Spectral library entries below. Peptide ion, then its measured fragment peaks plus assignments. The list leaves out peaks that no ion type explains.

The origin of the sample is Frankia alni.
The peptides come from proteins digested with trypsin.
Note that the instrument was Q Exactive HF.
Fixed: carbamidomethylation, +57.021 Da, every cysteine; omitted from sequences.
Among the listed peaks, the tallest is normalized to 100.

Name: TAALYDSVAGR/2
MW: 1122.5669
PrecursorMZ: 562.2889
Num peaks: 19
86.097 53 L/I immonium
136.076 24 Y immonium
145.097 63 a2
157.133 21 internal AL-CO
171.113 4 internal VA
173.092 88 b2
175.119 15 y1
185.128 11 internal AL
226.119 4 b3-H2O
232.140 3 y2
244.129 92 b3
303.176 12 y3
329.218 9 a4
357.213 10 b4
489.278 39 y5
604.303 48 y6
767.367 100 y7
880.455 35 y8
951.490 39 y9
Confidence: 99%

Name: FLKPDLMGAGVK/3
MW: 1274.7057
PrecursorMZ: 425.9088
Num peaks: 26
104.053 41 M immonium
120.081 100 F immonium
129.102 71 y1-H2O
130.086 12 y1-NH3
147.113 24 y1
186.087 6 internal GAG
213.087 7 internal PD
217.137 22 internal LM-CO
233.165 33 a2
242.186 4 internal LK
245.132 6 internal LM
246.182 5 y2
261.160 8 b2
285.155 8 internal GAGV
303.203 10 y3
326.170 10 internal PDL
374.237 6 y4
431.261 55 y5
444.237 5 y9 2+
454.265 12 internal LKPD
508.282 9 y10 2+
562.302 19 y6
601.338 10 b5
675.387 5 y7
714.418 15 b6
887.464 19 y9
Confidence: 99%